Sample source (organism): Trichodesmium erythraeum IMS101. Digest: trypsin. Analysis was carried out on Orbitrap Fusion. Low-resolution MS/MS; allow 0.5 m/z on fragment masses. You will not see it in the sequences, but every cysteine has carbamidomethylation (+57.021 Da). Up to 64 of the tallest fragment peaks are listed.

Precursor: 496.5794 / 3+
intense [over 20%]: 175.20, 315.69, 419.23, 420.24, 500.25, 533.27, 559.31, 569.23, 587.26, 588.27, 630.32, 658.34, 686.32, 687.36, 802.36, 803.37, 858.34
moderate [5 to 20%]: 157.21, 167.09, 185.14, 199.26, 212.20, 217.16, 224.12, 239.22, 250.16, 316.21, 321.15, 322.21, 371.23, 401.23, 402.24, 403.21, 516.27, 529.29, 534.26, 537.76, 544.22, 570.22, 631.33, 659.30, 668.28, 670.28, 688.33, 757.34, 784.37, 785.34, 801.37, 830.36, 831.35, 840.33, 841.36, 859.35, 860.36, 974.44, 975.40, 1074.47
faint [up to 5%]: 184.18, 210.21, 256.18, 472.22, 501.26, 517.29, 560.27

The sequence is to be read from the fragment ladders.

The uncharged mass of the precursor at m/z 496.5794 (3+) is 1486.716 Da.

For the y series, read from the C-terminus and start from water plus a proton (19.018):
y1 175.20: +156.18 = R
y2 322.21: +147.01 = F
y3 419.23: +97.02 = P
y4 533.27: +114.04 = N
y5 630.32: +97.05 = P
y6 687.36: +57.04 = G
y7 802.36: +115.00 = D
From the last y ion to the whole peptide (MH+): 685.36 = an unread stretch

Stepping through the b ions from the N-terminus, beginning from a proton (1.007):
b2 256.18: +255.17 = a gap that fits R + V (order open)
b3 371.23: +115.05 = D
b4 500.25: +129.02 = E
b5 587.26: +87.01 = S
b6 686.32: +99.06 = V
b7 801.37: +115.05 = D
b8 858.34: +56.97 = G

Reading, N- to C-terminus: <255.17>DESVDGPNPFR (unresolved stretches are given as masses).

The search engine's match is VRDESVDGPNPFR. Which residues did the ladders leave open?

The gap of 255.17 is VR, calculated 255.170.
Calculated mass 1486.716 Da; observed 1486.716 Da.

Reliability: firm
Fragment ions:
- 175.20: y1
- 322.21: y2
- 419.23: y3
- 210.21: y3²⁺
- 533.27: y4
- 630.32: y5
- 315.69: y5²⁺
- 687.36: y6
- 802.36: y7
- 256.18: b2
- 371.23: b3
- 500.25: b4
- 587.26: b5
- 686.32: b6
- 801.37: b7
- 858.34: b8
- 516.27: y4-NH3
- 670.28: y6-NH3
- 785.34: y7-NH3
- 239.22: b2-NH3
- 569.23: b5-H2O
- 668.28: b6-H2O
- 840.33: b8-H2O
- 472.22: a4
- 401.23: b7²⁺ or y3-H2O
- 559.31: y10²⁺ or a5
- 420.24: y3 iso1
- 501.26: b4 iso1
- 534.26: y4 iso1
- 588.27: b5 iso1
- 631.33: y5 iso1
- 688.33: y6 iso1
- 803.37: y7 iso1
- 841.36: b8-H2O iso1
- 859.35: b8 iso1